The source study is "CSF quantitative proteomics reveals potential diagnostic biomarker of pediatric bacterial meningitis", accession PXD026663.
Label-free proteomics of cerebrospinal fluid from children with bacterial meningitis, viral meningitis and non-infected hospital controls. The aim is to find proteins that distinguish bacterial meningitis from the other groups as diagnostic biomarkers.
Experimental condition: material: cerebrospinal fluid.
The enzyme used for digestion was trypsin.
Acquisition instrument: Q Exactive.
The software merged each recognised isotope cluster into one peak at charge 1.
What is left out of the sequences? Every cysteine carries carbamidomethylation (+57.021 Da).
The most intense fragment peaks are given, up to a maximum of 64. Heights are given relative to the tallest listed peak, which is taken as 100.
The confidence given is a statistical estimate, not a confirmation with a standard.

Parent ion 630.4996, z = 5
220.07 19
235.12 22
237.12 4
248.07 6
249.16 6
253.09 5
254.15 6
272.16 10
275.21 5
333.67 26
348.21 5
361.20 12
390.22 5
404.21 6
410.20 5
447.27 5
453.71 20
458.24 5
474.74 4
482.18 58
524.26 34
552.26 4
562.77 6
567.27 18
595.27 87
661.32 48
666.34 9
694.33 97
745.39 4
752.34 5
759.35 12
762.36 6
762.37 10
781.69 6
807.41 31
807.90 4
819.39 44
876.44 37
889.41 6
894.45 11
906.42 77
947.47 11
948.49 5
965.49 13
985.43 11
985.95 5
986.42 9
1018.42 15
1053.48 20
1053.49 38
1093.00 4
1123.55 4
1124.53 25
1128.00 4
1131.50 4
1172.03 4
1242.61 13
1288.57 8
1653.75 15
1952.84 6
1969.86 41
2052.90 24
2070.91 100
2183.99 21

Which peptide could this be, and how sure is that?
CSPHLVLSALTSDNHGATYAFSGTHYWR - 0.99

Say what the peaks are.
a2	220.07
internal PH	235.12
b2	248.07
internal LSA-H2O	254.15
internal LSA	272.16
internal PHL	348.21
y2	361.20
b7++	404.21
y6++	410.20
internal PHLV	447.27
y7++	453.71
b4	482.18
y3	524.26
y9++	562.77
a5	567.27
b5	595.27
y4	661.32
a6	666.34
b6	694.33
y20+++	752.34
y5	762.37
b7	807.41
b15-H2O++	807.90
y6	819.39
b8-H2O	876.44
b8	894.45
y7	906.42
b9-H2O	947.47
b9	965.49
y17++	985.43
y8	1053.49
y9	1124.53
y20++	1128.00
y14	1653.75
y17-NH3	1952.84
y17	1969.86
y18-H2O	2052.90
y18	2070.91
y19	2183.99

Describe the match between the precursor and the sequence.
-0.2 ppm, based on a calculated m/z of 630.4997.